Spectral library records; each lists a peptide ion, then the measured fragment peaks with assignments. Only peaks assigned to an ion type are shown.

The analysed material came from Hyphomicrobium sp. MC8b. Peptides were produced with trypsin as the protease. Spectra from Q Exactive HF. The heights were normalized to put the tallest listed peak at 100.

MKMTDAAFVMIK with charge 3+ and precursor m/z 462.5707
'104.053','28' = M immonium
'120.081','100' = F immonium
'129.102','55' = y1-H2O
'130.086','20' = y1-NH3
'147.113','39' = y1
'260.141','3' = b2
'260.196','24' = y2
'318.181','11' = internal AFV
'378.184','8' = internal FVM
'391.185','5' = b3
'391.236','18' = y3
'490.309','15' = y4
'637.372','12' = y5
Match probability: 99%